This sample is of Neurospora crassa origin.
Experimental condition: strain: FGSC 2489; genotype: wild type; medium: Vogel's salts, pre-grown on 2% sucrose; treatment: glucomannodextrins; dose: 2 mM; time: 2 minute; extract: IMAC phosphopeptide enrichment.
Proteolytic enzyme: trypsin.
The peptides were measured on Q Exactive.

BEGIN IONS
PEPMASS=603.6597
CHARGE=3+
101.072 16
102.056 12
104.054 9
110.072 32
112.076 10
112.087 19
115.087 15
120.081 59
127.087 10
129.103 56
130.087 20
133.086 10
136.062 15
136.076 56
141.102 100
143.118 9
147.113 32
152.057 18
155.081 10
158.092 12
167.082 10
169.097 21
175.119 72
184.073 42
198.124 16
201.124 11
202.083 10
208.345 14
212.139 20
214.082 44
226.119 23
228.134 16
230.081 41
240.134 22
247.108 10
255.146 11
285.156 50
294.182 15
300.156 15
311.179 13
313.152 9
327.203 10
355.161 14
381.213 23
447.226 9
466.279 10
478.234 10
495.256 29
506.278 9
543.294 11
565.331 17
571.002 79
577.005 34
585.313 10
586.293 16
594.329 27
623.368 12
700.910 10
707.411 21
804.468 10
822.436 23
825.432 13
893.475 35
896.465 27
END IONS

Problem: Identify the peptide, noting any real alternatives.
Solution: {"RAT[Phospho]IQAQRPLQPPPR": "99%"}

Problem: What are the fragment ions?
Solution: imm Q 101.072, imm R-NH3 112.087, y1-NH3 158.092, y1 175.119, y2-NH3 255.146, b3-H3PO4 311.179, y4 466.279, parent-H3PO4+++ 571.002, y5 594.329, b6-H3PO4 623.368, y12++ 700.910, y6 707.411, y7 804.468